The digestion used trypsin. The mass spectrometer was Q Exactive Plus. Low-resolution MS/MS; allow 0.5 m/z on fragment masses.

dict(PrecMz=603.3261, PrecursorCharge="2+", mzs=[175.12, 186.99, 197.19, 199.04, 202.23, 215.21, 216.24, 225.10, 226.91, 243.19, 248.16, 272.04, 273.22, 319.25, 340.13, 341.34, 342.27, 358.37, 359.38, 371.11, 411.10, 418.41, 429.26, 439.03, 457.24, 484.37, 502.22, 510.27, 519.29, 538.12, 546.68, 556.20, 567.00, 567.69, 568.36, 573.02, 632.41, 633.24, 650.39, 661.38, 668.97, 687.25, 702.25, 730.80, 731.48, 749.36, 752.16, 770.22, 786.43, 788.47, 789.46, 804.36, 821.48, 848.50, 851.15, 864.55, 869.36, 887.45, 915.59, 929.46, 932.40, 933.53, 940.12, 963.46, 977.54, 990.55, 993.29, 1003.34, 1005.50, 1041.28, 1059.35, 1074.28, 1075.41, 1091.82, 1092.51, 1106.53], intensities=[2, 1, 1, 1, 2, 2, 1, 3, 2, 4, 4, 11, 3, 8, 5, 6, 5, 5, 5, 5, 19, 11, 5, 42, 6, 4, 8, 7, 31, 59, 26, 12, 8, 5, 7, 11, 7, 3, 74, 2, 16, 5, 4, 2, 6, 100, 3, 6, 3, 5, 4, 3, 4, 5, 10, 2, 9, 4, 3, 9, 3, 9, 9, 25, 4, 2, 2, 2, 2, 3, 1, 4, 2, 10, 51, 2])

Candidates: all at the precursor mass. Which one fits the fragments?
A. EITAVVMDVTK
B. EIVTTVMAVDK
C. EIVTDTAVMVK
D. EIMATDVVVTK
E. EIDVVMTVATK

Answer: E
The b and y ions that match come to 4 for A, 5 for B, 6 for C, 7 for D and 16 for E.

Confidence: confident
Explained peaks: 749.36 (y7), 650.39 (y6), 439.03 (b4-H2O), 519.29 (y5), 963.46 (y9), 556.20 (b5), 418.41 (y4), 869.36 (b8-H2O), 319.25 (y3), 502.22 (y5-NH3), 632.41 (y6-H2O), 457.24 (b4), 731.48 (y7-H2O), 770.22 (b7-H2O), 687.25 (b6), 848.50 (y8), 429.26 (a4), 788.47 (b7), 340.13 (b3-H2O), 887.45 (b8), 243.19 (b2), 248.16 (y2), 225.10 (b2-H2O), 215.21 (a2)